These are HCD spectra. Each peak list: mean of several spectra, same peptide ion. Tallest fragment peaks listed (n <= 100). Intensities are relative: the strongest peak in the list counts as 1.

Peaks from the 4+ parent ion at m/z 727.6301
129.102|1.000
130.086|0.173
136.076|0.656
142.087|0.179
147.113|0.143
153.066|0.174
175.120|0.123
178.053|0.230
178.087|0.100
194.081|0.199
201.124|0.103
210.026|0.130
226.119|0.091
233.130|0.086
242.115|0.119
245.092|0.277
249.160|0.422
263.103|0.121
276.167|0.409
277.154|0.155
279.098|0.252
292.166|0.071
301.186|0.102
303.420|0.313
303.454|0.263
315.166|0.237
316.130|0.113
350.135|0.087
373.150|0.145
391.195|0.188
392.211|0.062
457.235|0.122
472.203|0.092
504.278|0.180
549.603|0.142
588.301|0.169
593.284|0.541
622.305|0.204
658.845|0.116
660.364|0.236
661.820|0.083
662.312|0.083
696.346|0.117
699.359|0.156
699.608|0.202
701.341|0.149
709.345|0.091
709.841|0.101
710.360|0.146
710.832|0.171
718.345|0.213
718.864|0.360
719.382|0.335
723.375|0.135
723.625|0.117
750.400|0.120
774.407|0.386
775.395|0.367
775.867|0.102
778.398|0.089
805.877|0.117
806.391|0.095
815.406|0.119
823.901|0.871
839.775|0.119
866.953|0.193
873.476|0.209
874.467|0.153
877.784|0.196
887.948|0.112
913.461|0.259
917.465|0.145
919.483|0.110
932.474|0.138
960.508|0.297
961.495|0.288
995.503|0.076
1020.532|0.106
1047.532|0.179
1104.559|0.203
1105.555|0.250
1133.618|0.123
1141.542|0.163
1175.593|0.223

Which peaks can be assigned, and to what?
147.113,y1 +K
392.211,y4 +SAS
622.305,y6 +TE
750.400,y7 +K
913.461,y8 +Y
457.235,y8^2+
1175.593,y10 +YV
588.301,y10^2+
696.346,y12^2+ +TD
823.901,y15^2+ +PAS
549.603,y15^3+
887.948,y16^2+ +K
839.775,y23^3+
877.784,y24^3+ +N
699.359,y25^4+ +Y
277.154,b2 +LY
391.195,b3 +N
806.391,b7
919.483,b8 +I
1020.532,b9 +T
1133.618,b10 +L
866.953,b16^2+
129.102,y1-H2O
130.086,y1-NH3
995.503,y9-NH3
249.160,a2
778.398,a7
723.375,prec-NH3^4+
315.166,GKE internal
472.203,PASTD internal
136.076,Imm-Y
699.608,y25^4+ isotope
723.625,prec-NH3^4+ isotope

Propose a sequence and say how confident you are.
LYNGKETITLKPASTDYVYKTESASK
Conf.: 99%